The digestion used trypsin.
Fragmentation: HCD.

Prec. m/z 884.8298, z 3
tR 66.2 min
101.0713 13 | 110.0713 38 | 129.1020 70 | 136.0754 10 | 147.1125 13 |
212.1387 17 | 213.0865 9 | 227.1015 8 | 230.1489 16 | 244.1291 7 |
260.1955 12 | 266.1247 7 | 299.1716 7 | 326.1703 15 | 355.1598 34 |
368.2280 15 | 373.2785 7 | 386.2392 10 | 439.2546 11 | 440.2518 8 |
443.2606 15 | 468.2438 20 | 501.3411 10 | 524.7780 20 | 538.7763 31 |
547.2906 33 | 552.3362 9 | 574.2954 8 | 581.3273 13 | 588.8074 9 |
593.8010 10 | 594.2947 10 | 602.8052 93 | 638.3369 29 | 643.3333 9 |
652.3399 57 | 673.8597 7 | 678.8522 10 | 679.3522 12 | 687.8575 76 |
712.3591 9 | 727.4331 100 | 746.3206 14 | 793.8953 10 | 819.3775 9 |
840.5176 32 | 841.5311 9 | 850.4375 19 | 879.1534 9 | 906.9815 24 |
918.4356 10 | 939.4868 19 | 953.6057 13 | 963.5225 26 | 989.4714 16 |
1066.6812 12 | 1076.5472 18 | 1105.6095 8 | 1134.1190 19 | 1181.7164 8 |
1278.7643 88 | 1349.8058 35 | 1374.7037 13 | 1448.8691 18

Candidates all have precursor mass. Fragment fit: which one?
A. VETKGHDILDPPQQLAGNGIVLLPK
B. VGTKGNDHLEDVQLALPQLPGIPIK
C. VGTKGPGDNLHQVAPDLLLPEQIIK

Option: C; peptide: VGTKGPGDNLHQVAPDLLLPEQIIK.

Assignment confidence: 0.99
Explained peaks: immonium Q 101.0713, immonium H 110.0713, a2 129.1020, y1 147.1125, PD internal 213.0865, PE internal 227.1015, a3 230.1489, y2 260.1955, HQ internal 266.1247, b7(2+) 299.1716, PDL internal 326.1703, PEQ internal 355.1598, b4-H2O 368.2280, y3 373.2785, b4 386.2392, PDLL internal 439.2546, b5 443.2606, LPEQ internal 468.2438, y4 501.3411, b11(2+) 538.7763, PDLLL internal 552.3362, PEQII internal 581.3273, b12-H2O(2+) 593.8010, b12-NH3(2+) 594.2947, b12(2+) 602.8052, b13-H2O(2+) 643.3333, b13(2+) 652.3399, b14-H2O(2+) 678.8522, b14-H2O(2+) M+1 679.3522, b14(2+) 687.8575, b8 712.3591, y6 727.4331, b16(2+) 793.8953, y7 840.5176, b17(2+) 850.4375, precursor-NH3(3+) 879.1534, b18(2+) 906.9815, b10 939.4868, y8 953.6057, b19(2+) 963.5225, y9 1066.6812, b11 1076.5472, y20(2+) 1105.6095, y21(2+) 1134.1190, y10 1181.7164, y11 1278.7643, y12 1349.8058, b14 1374.7037, y13 1448.8691